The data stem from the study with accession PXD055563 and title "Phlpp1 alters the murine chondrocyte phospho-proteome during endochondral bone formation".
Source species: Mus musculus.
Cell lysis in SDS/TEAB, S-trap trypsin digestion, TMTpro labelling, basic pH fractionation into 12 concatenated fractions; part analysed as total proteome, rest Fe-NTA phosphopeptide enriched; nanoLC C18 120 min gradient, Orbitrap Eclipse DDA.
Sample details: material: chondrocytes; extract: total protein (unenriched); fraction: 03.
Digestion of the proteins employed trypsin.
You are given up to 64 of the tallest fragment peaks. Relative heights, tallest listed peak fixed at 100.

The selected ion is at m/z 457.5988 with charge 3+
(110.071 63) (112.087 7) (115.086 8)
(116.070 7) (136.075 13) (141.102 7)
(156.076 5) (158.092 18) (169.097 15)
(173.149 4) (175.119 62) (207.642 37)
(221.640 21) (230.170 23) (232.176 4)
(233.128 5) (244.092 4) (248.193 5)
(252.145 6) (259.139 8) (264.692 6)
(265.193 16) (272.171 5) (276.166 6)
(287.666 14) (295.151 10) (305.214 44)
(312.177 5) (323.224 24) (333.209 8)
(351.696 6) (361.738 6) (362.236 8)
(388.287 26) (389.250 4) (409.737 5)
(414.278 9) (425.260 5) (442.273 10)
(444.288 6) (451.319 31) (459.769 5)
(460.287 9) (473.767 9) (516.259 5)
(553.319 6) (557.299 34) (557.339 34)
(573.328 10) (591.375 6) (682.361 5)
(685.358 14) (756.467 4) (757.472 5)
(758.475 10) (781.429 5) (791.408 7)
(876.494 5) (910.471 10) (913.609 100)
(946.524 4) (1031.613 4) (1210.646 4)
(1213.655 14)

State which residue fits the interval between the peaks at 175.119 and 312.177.
The interval measures 137.058 and matches histidine (H), residue mass 137.059.

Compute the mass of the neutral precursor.
1369.775 Da, i.e. (m/z − 1.00728) × 3.

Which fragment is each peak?
y1+ +R 175.119; y2+ +H 312.177; y3+ +I 425.260; y4+ +Q 553.319; y5+ +E 682.361; y6+ +V 781.429; y7+ +E 910.471; b4++ 409.737; b5+ +Q 946.524; b5++ 473.767; y1-NH3+ 158.092; y2-NH3+ 295.151; b2-NH3+ 573.328; imm H 110.071; imm R-NH3 112.087; whole tag 305.214

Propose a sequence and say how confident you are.
1. [+304.2071]-REVEQIHR, 0.99